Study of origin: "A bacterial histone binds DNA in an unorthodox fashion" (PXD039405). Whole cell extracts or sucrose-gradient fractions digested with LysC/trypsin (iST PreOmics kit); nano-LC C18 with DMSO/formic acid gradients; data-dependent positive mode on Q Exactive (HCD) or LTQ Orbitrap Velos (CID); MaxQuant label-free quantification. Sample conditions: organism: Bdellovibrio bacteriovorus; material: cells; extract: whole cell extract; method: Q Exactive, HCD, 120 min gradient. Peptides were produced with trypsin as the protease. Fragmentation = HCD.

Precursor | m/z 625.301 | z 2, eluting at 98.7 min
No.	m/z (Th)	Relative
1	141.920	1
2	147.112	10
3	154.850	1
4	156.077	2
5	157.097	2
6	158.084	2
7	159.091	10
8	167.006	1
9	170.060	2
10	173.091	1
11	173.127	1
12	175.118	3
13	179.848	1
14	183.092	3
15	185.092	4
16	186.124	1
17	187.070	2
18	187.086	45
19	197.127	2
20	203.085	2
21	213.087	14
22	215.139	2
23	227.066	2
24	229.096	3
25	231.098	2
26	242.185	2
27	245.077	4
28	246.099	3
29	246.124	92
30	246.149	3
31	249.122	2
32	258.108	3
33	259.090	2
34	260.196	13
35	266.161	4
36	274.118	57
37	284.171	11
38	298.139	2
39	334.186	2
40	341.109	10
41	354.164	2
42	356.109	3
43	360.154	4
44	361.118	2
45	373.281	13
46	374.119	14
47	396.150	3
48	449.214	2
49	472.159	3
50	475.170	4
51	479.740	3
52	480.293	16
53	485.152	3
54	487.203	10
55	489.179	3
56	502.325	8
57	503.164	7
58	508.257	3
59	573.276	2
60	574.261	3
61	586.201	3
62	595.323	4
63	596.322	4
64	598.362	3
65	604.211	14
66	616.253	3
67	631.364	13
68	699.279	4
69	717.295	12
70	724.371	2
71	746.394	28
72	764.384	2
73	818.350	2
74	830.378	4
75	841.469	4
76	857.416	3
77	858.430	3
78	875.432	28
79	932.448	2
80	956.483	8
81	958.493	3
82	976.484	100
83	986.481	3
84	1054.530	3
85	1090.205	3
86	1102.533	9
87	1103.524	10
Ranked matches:
#1 SWTEDEELLK (confident)
Molecular formula: C55H84N12O21
Calculated monoisotopic mass: 1248.5874 Da
Matched intensity: 62%
Cleavages seen: 8 of 9
From protein: Probable GTP-binding protein EngB (engB, Q6MPP2)
Location: 125-134
Order taken from the database: S1-W2
Fragment ions: y1 +K (147.112) | y2 +L (260.196) | y3 +L (373.281) | y4 +E (502.325) | y5 +E (631.364) | y6 +D (746.394) | y7 +E (875.432) | y8 +T (976.484) | b2 +SW (274.118) | y2-H2O (242.185) | y7-H2O (857.416) | y8-H2O^2 (479.740) | y9-NH3^2 (573.276) | a2 (246.124) | int TE-H2O (213.087) | int ED-H2O (227.066) | int TE (231.098) | int ED (245.077) | int EE (259.090) | int EDE-H2O (356.109) | int EDE (374.119) | int TEDE (475.170) | int DEEL (487.203) | int EDEE (503.164) | W immonium (159.091)